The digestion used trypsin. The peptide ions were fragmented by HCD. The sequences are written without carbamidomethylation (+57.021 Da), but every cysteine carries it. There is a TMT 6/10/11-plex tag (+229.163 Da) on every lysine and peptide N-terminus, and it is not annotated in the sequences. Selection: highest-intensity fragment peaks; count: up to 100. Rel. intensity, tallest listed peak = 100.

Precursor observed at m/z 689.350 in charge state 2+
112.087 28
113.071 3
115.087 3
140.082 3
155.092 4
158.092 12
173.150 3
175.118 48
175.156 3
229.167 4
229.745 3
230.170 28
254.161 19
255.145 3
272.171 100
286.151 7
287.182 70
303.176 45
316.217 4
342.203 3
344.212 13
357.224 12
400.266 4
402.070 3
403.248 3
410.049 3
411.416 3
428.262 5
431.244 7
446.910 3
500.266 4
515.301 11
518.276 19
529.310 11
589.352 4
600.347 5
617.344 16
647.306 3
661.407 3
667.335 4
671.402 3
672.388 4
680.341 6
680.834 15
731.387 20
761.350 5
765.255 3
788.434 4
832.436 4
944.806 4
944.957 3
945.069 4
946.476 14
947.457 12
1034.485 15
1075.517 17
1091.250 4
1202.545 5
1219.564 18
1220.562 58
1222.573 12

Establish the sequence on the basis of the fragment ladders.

For precursor m/z 689.350 and charge 2+: neutral mass 1376.685 Da.

Reading the y ions from the C-terminus, with water plus a proton (19.018) as the start:
y1 175.118: +156.100 = R
y2 303.176: +128.058 = Q
y ion 647.306: +344.130 = a gap (residues unknown)
y ion 761.350: +114.044 = N
y ion 947.457: +186.107 = maybe S + V; order not shown
y ion 1034.485: +87.028 = S
Spacing between the final y ion and MH+: 343.21 = N with the terminal +229.16

b series (read from the N-terminus; start 1.007, a proton):
b1 344.212: +343.205 = N with the terminal +229.16
b2 431.244: +87.032 = S
b3 518.276: +87.032 = S
b4 617.344: +99.068 = V
b5 731.387: +114.043 = N
b6 832.436: +101.049 = T
b7 946.476: +114.040 = N
b8 1075.517: +129.041 = E
Delta mass, final b ion to full peptide (MH+ minus water): 284.17 = maybe Q + R; order not shown

Spectrum assigned to NSSVNTNEQR (calc. 1376.685 Da).

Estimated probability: 0.99
Assigned peaks: 112.09 [imm R-NH3] | 158.09 [y1-NH3+] | 175.12 [y1+] | 230.17 [whole tag] | 286.15 [y2-NH3+] | 303.18 [y2+] | 316.22 [a1+] | 344.21 [b1+] | 403.25 [a2+] | 431.24 [b2+] | 500.27 [b3-H2O+] | 518.28 [b3+] | 589.35 [a4+] | 617.34 [b4+] | 647.31 [y5+] | 680.34 [precursor-H2O++] | 680.83 [precursor-NH3++] | 731.39 [b5+] | 761.35 [y6+] | 832.44 [b6+] | 946.48 [b7+] | 947.46 [y8+] | 1034.49 [y9+] | 1075.52 [b8+]